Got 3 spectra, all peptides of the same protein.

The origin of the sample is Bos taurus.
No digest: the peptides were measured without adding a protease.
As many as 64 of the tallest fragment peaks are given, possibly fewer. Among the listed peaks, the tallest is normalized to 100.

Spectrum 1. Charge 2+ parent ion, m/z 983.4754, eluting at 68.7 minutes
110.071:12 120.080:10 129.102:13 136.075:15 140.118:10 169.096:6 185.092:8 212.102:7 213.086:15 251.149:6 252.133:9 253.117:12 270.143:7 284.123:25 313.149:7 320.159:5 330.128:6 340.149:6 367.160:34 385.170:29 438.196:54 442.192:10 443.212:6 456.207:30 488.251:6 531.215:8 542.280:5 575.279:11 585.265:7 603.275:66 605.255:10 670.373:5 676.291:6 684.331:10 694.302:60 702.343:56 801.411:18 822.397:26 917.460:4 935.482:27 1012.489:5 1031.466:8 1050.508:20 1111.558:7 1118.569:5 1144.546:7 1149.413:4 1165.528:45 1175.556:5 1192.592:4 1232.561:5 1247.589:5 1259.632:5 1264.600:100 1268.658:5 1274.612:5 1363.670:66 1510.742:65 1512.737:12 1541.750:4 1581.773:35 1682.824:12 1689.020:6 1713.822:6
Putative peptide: DPATAFVVDDLKPNTEYA
Conf.: high
Peak labels:
Imm-F: 120.080
Imm-Y: 136.075
int. PA: 169.096
a_2: 185.092
int. PN: 212.102
b_2: 213.086
int. PAT-H2O: 252.133
y_2: 253.117
int. PAT: 270.143
b_3: 284.123
int. PNT: 313.149
int. TAF: 320.159
int. VDD: 330.128
b_4-H2O: 367.160
b_4: 385.170
b_5-H2O: 438.196
int. PNTE: 442.192
int. VDDL: 443.212
b_5: 456.207
int. PATAF: 488.251
a_6: 575.279
b_6-H2O: 585.265
b_6: 603.275
int. PNTEY: 605.255
y_6-H2O: 676.291
b_7-H2O: 684.331
y_6: 694.302
b_7: 702.343
b_8: 801.411
y_7: 822.397
y_8: 935.482
b_10: 1031.466
y_9: 1050.508
b_11: 1144.546
y_10: 1165.528
y_11: 1264.600
y_12: 1363.670
y_13: 1510.742
y_14: 1581.773
y_15: 1682.824
b_16: 1713.822

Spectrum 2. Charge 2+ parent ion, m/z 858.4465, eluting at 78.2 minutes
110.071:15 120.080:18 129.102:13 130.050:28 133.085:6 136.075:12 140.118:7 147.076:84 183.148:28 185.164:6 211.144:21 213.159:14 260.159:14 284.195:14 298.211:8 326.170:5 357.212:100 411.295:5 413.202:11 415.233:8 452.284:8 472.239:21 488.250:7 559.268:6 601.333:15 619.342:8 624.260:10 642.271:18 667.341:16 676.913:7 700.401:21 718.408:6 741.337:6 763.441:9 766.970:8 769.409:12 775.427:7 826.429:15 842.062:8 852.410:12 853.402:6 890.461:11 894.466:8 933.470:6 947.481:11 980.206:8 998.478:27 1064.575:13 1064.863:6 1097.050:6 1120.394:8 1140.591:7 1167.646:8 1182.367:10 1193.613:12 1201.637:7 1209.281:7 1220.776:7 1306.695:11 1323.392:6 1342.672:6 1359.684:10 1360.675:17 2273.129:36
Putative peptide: VLAFTSVGDGPLSDPIQ
Conf.: high
Peak labels:
Imm-F: 120.080
y_1-NH3: 130.050
y_1: 147.076
int. PL-CO: 183.148
a_2: 185.164
int. PL: 211.144
b_2: 213.159
y_2: 260.159
b_3: 284.195
int. DPI: 326.170
y_3: 357.212
int. PLSD: 413.202
y_4: 472.239
y_5: 559.268
b_6-H2O: 601.333
b_6: 619.342
b_7-H2O: 700.401
b_7: 718.408
y_7: 769.409
b_8: 775.427
y_8: 826.429
b_9: 890.461
b_10: 947.481
y_10: 998.478
b_14: 1359.684
Probably mixed in: LAIILEAVNLPVHDIS, 2+, precursor 859.00. Ions: b_3 298.211, b_4 411.295, y_6 667.341, y_8 894.466, y_10 1064.575, y_11 1193.613, y_12 1306.695

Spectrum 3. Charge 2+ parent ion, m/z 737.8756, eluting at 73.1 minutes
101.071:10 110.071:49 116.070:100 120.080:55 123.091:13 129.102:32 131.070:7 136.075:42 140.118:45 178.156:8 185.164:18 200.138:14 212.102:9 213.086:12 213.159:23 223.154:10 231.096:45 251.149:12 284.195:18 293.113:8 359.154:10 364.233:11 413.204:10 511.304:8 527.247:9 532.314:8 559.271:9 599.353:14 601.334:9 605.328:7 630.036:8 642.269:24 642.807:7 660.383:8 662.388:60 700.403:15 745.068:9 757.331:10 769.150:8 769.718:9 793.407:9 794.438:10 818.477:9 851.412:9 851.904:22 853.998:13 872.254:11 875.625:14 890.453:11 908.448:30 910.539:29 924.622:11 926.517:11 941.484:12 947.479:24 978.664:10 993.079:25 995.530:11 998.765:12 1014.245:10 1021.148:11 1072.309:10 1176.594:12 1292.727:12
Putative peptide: VLAFTSVGDGPLSDP
Conf.: high
Peak labels:
y_1: 116.070
Imm-F: 120.080
a_2: 185.164
y_2-H2O: 213.086
b_2: 213.159
y_2: 231.096
b_3: 284.195
int. SVGD: 359.154
y_4-H2O: 413.204
b_5: 532.314
b_6-H2O: 601.334
b_7-H2O: 700.403
y_8: 757.331
b_9: 890.453
b_10: 947.479

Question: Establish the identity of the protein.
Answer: protein-tyrosine-phosphatase (PTPRS, E1BIU8).